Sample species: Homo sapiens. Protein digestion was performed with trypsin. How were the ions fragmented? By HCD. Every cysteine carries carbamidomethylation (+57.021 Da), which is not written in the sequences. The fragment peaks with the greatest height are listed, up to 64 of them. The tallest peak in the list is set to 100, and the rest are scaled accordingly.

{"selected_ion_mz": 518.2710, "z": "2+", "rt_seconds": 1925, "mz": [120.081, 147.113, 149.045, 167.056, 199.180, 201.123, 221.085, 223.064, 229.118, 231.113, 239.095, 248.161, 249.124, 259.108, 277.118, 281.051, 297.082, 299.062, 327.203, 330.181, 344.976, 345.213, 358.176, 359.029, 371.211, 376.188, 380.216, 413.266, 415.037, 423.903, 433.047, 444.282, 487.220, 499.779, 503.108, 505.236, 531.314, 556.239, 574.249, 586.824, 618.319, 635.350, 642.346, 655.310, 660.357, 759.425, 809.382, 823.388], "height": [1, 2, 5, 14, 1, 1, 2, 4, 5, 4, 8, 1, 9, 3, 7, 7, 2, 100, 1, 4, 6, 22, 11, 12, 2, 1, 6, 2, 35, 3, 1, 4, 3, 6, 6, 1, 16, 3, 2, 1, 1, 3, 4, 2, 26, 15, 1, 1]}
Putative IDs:
#1 EFVQ(+0.98)SVPTK [99%]
Mods: deamidation on Q4 | Formula: C47H74N10O16 | Monoisotopic mass: 1034.5284 Da | Precursor error: -0.9 ppm | Bonds covered: 7 of 8 | From protein: ADP-ribosylation factor-like protein 4D (ARL4D, P49703) | Protein's organism: Homo sapiens | Neutral mass: 1034.527 Da
Annotated peaks:
147.113 → y1
248.161 → y2
345.213 → y3
444.282 → y4
531.314 → y5
660.357 → y6
759.425 → y7
380.216 → y7^2
277.118 → b2
376.188 → b3
327.203 → y3-18
642.346 → y6-18
371.211 → y7-18^2
259.108 → b2-18
358.176 → b3-18
487.220 → b4-18
574.249 → b5-18
249.124 → a2
120.081 → imm(F)